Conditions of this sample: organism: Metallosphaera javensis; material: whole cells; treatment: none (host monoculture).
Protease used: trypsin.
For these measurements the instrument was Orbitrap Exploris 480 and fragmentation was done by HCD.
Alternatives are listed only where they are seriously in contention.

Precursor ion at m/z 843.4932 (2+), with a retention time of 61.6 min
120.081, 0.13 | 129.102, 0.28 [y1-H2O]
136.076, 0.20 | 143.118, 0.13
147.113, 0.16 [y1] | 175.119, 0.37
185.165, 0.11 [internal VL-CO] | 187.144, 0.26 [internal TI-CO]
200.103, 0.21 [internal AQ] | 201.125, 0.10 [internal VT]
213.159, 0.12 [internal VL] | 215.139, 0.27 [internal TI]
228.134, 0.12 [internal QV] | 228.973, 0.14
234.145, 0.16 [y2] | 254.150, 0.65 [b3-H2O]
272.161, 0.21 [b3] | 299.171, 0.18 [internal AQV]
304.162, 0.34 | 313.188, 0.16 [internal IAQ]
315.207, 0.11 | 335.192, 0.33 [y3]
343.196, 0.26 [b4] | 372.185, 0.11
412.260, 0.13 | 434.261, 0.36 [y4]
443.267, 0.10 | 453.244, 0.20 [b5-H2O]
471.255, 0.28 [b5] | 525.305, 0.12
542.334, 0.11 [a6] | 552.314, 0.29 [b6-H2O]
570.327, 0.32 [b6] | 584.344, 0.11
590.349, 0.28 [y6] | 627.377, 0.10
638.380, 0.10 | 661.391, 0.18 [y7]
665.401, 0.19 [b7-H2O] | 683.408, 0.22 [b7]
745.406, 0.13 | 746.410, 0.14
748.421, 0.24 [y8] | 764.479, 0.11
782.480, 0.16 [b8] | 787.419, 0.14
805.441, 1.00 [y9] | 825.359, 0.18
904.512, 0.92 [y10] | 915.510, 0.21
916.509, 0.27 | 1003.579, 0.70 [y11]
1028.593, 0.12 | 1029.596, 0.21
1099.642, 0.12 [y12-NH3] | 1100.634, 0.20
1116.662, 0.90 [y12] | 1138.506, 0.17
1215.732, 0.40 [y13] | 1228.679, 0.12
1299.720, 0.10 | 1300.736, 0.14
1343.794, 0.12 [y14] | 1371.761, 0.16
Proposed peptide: GTIAQVLVVGSAGVVTSK (prob. 0.99)
Theoretical neutral mass: 1684.9723 Da | Precursor error: -0.3 ppm | Intensity explained: 70% | Cleavages seen: 14 of 17 | Precursor neutral mass: 1684.972 Da | Residues whose order the peaks leave open: G1-I3, G13-V14